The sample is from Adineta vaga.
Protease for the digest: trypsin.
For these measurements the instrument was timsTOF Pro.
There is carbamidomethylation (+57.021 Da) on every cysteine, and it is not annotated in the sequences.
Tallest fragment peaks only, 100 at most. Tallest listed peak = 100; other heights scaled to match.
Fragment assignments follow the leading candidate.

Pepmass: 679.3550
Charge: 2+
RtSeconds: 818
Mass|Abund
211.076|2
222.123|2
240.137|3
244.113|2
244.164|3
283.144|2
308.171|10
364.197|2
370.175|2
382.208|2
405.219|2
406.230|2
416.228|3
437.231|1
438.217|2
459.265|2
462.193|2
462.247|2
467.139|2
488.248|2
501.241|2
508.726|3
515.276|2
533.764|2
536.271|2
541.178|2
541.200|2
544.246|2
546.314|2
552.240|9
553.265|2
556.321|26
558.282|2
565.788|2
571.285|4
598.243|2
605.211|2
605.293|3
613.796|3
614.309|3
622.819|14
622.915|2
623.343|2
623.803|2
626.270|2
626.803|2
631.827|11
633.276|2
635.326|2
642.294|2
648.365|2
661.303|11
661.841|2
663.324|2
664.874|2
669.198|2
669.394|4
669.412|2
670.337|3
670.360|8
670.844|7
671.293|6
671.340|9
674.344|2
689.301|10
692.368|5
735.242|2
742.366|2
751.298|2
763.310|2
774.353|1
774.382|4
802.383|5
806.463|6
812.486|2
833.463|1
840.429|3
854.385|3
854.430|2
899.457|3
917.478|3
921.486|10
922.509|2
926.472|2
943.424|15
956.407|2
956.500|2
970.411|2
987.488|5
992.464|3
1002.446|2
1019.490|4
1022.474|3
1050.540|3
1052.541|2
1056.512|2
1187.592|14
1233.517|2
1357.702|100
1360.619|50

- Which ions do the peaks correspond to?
  precursor+ (1357.702), y5+ (556.321), y10+ (1187.592), a6+ (661.303), b6+ (689.301), b3+ (308.171), y8+ (921.486), precursor-NH3++ M+1 (671.340), b5+ (552.240), precursor-NH3++ (670.844), y7+ (806.463), b6-H2O+ (671.293), b7+ (802.383), precursor-H2O++ (670.337), y11-H2O++ (613.796), y9+ (1050.540), y6+ (669.412), internal PGQV (382.208), b10-H2O++ (533.764), y4+ (459.265)

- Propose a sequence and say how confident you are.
  LGHEDHIPGQVR (firm, 99%)

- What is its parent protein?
  Clu domain-containing protein (EDS130_LOCUS26456, A0A814XXE4, Adineta ricciae), residues 381 to 392 (shared; other genes: 23).

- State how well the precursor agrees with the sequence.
  theoretical_mz=679.3522; error=+4.1 ppm.

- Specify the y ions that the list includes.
  y4, y5, y6, y7, y8, y9 and y10.

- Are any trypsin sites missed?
  It has none.